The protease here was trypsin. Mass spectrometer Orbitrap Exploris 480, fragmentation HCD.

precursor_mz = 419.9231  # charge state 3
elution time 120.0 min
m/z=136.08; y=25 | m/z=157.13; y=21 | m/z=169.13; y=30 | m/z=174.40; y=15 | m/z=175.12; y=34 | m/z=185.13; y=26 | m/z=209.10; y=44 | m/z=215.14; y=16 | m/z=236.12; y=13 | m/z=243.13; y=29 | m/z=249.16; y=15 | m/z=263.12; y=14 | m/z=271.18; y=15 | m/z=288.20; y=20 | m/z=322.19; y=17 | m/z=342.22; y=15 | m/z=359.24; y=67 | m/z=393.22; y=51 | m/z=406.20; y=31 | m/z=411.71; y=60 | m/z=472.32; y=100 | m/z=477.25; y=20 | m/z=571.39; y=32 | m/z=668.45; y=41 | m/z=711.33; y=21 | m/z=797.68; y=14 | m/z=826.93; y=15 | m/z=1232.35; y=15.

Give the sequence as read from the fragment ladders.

From precursor m/z 419.9231 and charge 3+, the neutral mass comes to 1256.747 Da.

The y ladder begins at 19.018 (water plus a proton) and is read from the C-terminus:
y1 175.12: +156.10 = R
y2 288.20: +113.08 = L/I
y3 359.24: +71.04 = A
y4 472.32: +113.08 = L/I
y5 571.39: +99.07 = V
y6 668.45: +97.06 = P
MH+ minus the last y ion: 589.30 = an unresolved gap

For the b series, read from the N-terminus and start from a proton (1.007):
b2 243.13: +242.12 = possibly E + L/I, or K + N (order not shown)
b3 406.20: +163.07 = Y

From b 406.20, y 668.45 and the neutral mass: 184.11 = possibly A + L/I (order not shown)

From these steps alone: (242.12 Da)Y(184.11 Da)PVLALR. I and L are not distinguished.

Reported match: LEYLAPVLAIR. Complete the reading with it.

242.12 Da is LE, whose residues add up to 242.127.
184.11 Da is LA, whose residues add up to 184.121.
Calculated mass 1256.749 Da; observed 1256.747 Da.

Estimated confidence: 0.99
Identified fragments: 136.08 = Imm-Y, 157.13 = int LA-CO, 175.12 = y1+, 185.13 = int LA, 215.14 = a2+, 243.13 = b2+, 271.18 = y2-NH3+, 288.20 = y2+, 359.24 = y3+, 406.20 = b3+, 472.32 = y4+, 571.39 = y5+, 668.45 = y6+